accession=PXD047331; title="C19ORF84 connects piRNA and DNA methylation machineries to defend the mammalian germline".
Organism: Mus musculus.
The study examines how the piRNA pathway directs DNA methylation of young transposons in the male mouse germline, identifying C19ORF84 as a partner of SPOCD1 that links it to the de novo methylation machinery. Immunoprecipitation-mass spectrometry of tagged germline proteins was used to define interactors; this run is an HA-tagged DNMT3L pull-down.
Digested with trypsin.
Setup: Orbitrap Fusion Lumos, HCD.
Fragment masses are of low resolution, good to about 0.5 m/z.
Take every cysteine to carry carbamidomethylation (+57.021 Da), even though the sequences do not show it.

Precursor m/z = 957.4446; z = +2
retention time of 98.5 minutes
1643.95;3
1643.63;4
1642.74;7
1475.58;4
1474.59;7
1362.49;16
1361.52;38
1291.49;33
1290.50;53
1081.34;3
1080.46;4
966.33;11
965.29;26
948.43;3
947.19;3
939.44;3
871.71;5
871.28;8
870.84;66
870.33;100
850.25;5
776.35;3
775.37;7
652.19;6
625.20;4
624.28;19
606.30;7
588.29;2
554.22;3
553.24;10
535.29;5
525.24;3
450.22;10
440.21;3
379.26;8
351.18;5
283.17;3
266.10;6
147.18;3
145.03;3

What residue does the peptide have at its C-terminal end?
K = lysine.

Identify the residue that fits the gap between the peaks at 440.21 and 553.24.
Difference 113.03, in line with leucine or isoleucine (L/I) (residue mass 113.08).

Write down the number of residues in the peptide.
18 residues in total.

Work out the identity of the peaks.
y1 +K 147.18, y5 652.19, y8 +PTD 965.29, y9 +D 1080.46, y11 +PL 1290.50, y12 +A 1361.52, y13 +I 1474.59, y15 +PA 1642.74, y16^2 +P 870.33, b5 440.21, b6 +I 553.24, b7 +A 624.28, y7-H2O 850.25, y10-H2O^2 588.29, b4-H2O 351.18, b6-H2O 535.29, b7-H2O 606.30, a6 525.24, b6 iso1 554.22, b7 iso1 625.20, y8 iso1 966.33, y9 iso1 1081.34, y11 iso1 1291.49, y12 iso1 1362.49, y13 iso1 1475.58, y15 iso1 1643.63

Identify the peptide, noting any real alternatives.
SSPPAIAPLDPTDSCEEK, confident, 99%

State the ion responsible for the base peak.
At m/z 870.33: y16^2, corresponding to the last 16 residues (PPAIAPLDPTDSCEEK), charge 2+.

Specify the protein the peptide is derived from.
Eukaryotic translation initiation factor 2D (Eif2d, Q61211), residues 183 to 200.

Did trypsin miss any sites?
Missed cleavages: none.

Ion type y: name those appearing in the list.
y1, y5, y8, y9, y11, y12, y13, y15 and y16.